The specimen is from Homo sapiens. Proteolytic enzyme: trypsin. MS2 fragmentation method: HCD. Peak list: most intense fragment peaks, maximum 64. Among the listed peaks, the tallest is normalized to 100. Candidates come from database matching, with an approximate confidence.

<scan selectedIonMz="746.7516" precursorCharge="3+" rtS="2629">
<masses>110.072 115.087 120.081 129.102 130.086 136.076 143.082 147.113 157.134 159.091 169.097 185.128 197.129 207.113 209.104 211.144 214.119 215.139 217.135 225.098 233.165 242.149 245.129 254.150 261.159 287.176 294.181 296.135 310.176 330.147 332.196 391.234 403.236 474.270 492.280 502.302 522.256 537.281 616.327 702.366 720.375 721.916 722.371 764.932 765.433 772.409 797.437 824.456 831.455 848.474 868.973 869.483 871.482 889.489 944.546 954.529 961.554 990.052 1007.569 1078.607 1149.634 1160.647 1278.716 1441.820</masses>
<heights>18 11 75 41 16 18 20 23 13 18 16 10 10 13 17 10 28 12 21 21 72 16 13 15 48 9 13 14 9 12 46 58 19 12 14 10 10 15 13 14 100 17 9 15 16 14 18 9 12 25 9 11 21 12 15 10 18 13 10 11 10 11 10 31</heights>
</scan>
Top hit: FLAAVAHSPLAAQLKPMTPFK (confidence 99%)
Calculated monoisotopic mass: 2237.2395 Da
Precursor error: -2.9 ppm
Backbone bonds with an ion: 16 of 20
From protein: Helicase MOV-10 (MOV10, Q9HCE1)
Measured neutral mass: 2237.233 Da
Peak assignments: 110.072 is immonium H, 115.087 is int(AA-CO), 120.081 is immonium F, 129.102 is y1-H2O+, 130.086 is y1-NH3+, 143.082 is int(AA), 147.113 is y1+, 157.134 is int(LA-CO), 185.128 is int(LA), 209.104 is int(AH), 211.144 is int(PL), 217.135 is int(PF-CO), 225.098 is int(HS), 233.165 is a2+, 242.149 is int(QL), 245.129 is int(PF), 261.159 is b2+, 294.181 is y2+, 296.135 is int(AHS), 330.147 is int(PMT), 332.196 is b3+, 391.234 is y3+, 403.236 is b4+, 474.270 is y4-H2O+, 492.280 is y4+, 502.302 is b5+, 702.366 is y6-H2O+, 720.375 is y6+, 764.932 is y14++, 765.433 is y14++ M+1, 797.437 is b8+, 824.456 is y15-H2O++, 848.474 is y7+, 868.973 is y16++, 961.554 is y8+, 1007.569 is b10+, 1078.607 is b11+, 1149.634 is b12+, 1160.647 is y10+, 1441.820 is y13+